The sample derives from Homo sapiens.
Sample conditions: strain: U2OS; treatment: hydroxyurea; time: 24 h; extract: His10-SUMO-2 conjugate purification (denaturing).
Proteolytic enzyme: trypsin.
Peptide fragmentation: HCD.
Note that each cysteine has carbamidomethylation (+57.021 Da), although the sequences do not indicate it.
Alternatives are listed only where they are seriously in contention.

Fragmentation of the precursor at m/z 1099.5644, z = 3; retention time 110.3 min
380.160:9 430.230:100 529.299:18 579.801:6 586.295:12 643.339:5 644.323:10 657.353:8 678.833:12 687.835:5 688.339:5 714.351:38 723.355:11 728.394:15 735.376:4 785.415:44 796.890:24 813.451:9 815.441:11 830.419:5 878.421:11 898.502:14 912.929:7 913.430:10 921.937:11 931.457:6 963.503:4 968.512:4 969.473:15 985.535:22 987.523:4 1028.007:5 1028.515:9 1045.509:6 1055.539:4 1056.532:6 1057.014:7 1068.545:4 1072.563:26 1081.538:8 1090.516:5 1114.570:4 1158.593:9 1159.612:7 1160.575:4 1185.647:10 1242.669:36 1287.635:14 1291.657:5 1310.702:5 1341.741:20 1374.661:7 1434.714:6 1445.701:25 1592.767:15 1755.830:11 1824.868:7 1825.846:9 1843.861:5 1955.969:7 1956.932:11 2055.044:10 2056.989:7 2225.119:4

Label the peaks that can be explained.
[(430.230, "y4+"), (529.299, "y5+"), (579.801, "b10++"), (586.295, "b5+"), (644.323, "b11++"), (657.353, "y6+"), (678.833, "b12-H2O++"), (687.835, "b12++"), (688.339, "b12++ isotope"), (714.351, "b13-H2O++"), (723.355, "b13++"), (728.394, "y7+"), (785.415, "y8+"), (796.890, "b14++"), (830.419, "b7+"), (878.421, "b15++"), (898.502, "y9+"), (912.929, "b16-H2O++"), (913.430, "b16-NH3++"), (921.937, "b16++"), (931.457, "b8+"), (968.512, "y10-NH3+"), (969.473, "b17-H2O++"), (985.535, "y10+"), (1028.007, "b18++"), (1028.515, "b18++ isotope"), (1045.509, "b9+"), (1055.539, "y11-NH3+"), (1056.532, "b19++"), (1072.563, "y11+"), (1158.593, "b10+"), (1185.647, "y12+"), (1242.669, "y13+"), (1287.635, "b11+"), (1341.741, "y14+"), (1374.661, "b12+"), (1445.701, "b13+"), (1592.767, "b14+"), (1755.830, "b15+"), (1824.868, "b16-H2O+"), (1825.846, "b16-NH3+"), (1955.969, "b17+"), (2055.044, "b18+"), (2225.119, "b20+")]

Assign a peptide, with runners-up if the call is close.
[+43.0058]-ASLDRPFTNLESAFYSIVGLSSLGAQVPDAK
Est. probability: 0.99

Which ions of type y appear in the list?
y4, y5, y6, y7, y8, y9, y10, y11, y12, y13 and y14.

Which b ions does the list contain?
b5, b7, b8, b9, b10, b11, b12, b13, b14, b15, b16, b17, b18, b19 and b20.